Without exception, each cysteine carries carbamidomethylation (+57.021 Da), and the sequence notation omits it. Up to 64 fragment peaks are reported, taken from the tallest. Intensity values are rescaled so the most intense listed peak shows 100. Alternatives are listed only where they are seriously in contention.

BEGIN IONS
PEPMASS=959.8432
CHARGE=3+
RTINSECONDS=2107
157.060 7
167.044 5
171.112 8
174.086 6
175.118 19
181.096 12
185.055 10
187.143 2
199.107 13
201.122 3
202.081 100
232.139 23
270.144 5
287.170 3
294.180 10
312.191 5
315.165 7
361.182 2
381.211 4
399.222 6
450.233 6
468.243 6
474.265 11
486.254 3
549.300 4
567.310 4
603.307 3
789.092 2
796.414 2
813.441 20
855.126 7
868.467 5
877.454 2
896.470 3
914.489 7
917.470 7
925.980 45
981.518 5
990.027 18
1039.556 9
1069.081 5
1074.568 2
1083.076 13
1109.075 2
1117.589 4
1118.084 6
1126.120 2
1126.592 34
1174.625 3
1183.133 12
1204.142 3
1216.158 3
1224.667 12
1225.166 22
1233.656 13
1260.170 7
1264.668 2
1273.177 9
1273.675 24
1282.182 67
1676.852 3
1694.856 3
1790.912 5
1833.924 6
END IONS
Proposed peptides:
- SNIPTISSVKPYTP[Oxidation]LELEGRDLYIR (prob. 0.30)
Peaks accounted for: 171.112 internal-PT-CO, 174.086 a2, 175.118 y1, 181.096 internal-PT-H2O, 185.055 b2-NH3, 199.107 internal-PT, 201.122 internal-IS, 202.081 b2, 287.170 a3, 294.180 internal-IPT-H2O, 312.191 internal-IPT, 315.165 b3, 399.222 internal-PTIS, 486.254 internal-PTISS, 855.126 y22(3+), 877.454 y14(2+), 917.470 y15-NH3(2+), 925.980 y15(2+), 981.518 y16-NH3(2+), 990.027 y16(2+), 1039.556 y17(2+), 1074.568 y18-NH3(2+), 1083.076 y18(2+), 1117.589 y9-NH3, 1118.084 y19-NH3(2+), 1126.592 y19(2+), 1174.625 y20-NH3(2+), 1183.133 y20(2+), 1233.656 y21(2+), 1273.177 y22-H2O(2+), 1273.675 y22-NH3(2+), 1282.182 y22(2+), 1833.924 y15-NH3

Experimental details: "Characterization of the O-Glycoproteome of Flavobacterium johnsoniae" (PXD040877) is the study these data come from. Species sampled: Flavobacterium johnsoniae UW101. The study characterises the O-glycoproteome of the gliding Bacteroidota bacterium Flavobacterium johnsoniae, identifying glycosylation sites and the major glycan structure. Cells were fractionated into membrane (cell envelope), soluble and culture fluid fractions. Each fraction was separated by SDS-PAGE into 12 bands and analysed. Recorded for this sample: strain: UW101; material: soluble fraction; extract: SDS-PAGE gel bands, trypsin digest. Protein digestion was performed with trypsin. The experiment used Orbitrap Fusion Lumos as its mass spectrometer.